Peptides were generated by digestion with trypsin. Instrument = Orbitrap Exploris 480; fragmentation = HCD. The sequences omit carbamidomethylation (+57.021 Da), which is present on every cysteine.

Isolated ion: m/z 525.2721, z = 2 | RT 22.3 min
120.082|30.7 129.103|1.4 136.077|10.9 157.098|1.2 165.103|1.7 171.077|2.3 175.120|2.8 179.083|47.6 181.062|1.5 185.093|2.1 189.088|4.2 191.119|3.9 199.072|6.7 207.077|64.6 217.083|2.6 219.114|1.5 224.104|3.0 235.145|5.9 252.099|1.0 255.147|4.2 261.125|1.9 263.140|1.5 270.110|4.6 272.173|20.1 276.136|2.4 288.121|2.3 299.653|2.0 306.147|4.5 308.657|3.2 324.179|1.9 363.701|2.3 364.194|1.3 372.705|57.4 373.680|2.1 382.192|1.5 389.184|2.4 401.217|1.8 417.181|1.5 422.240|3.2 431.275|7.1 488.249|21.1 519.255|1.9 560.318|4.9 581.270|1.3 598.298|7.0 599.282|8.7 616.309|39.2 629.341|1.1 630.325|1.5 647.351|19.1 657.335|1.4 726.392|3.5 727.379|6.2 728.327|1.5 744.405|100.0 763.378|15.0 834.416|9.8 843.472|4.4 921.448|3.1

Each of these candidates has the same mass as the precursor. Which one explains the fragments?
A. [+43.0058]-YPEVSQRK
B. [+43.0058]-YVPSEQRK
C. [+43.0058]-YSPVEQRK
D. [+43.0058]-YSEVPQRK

[+43.0058]-YVPSEQRK, labeled B. b and y ions matched in the spectrum: 4 for A, 10 for B, 5 for C and 4 for D.

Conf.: 0.85
Peak assignments:
- 129.103: y_1-18
- 136.077: immonium Y
- 157.098: internal PS-28
- 179.083: a_1
- 185.093: internal PS
- 189.088: internal SE-28
- 199.072: internal SE-18
- 207.077: b_1
- 217.083: internal SE
- 306.147: b_2
- 324.179: y_5^2+
- 363.701: y_6-18^2+
- 364.194: y_6-17^2+
- 372.705: y_6^2+
- 422.240: y_7^2+
- 431.275: y_3
- 560.318: y_4
- 598.298: internal PSEQR
- 629.341: y_5-18
- 630.325: y_5-17
- 647.351: y_5
- 726.392: y_6-18
- 727.379: y_6-17
- 744.405: y_6
- 843.472: y_7